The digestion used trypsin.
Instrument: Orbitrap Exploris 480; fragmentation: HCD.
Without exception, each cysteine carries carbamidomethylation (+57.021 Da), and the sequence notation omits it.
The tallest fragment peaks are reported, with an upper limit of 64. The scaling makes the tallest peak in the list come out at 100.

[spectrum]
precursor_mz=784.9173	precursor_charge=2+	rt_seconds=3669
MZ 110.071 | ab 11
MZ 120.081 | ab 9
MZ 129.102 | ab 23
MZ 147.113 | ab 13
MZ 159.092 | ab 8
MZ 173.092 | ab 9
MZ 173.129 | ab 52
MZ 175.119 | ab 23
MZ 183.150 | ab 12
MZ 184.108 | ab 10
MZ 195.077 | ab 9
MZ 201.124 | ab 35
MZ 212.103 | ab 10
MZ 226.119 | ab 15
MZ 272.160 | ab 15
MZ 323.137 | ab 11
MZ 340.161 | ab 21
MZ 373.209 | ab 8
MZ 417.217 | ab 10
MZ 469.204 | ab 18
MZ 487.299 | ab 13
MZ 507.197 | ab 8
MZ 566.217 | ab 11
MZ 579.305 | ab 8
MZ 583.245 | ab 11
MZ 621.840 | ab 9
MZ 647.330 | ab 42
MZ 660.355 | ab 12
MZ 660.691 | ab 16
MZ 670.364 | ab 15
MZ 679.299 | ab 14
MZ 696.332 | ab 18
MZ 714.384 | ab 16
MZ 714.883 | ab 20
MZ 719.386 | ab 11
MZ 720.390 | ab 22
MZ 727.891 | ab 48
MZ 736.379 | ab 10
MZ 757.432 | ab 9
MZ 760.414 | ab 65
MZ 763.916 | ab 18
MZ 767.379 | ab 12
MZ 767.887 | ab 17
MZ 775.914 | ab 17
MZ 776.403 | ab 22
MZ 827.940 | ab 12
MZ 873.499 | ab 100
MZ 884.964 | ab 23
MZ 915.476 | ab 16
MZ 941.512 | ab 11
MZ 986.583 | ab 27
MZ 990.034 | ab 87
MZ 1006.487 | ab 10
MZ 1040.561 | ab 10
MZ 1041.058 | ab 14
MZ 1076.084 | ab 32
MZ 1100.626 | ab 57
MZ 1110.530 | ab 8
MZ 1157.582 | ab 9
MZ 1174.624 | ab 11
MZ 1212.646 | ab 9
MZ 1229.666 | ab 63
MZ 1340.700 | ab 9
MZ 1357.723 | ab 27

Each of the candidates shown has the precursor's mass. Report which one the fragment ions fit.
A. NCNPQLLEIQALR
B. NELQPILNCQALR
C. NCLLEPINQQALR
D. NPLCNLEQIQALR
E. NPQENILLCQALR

NPQENILLCQALR, listed as E.

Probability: 0.99
Peak assignments: 873.499 -> y7, 760.414 -> y6, 1229.666 -> y10, 1100.626 -> y9, 727.891 -> y12^2, 647.330 -> y5, 1357.723 -> y11, 986.583 -> y8, 175.119 -> y1, 776.403 -> precursor-NH3^2, 340.161 -> b3, 696.332 -> b6, 469.204 -> b4, 775.914 -> precursor-H2O^2, 226.119 -> PQ internal, 670.364 -> y11-H2O^2, 679.299 -> b6-NH3, 487.299 -> y4, 583.245 -> b5, 323.137 -> b3-NH3, 719.386 -> y12-NH3^2, 566.217 -> b5-NH3, 184.108 -> a2, 212.103 -> b2, 1340.700 -> y11-NH3, 1212.646 -> y10-NH3, 195.077 -> b2-NH3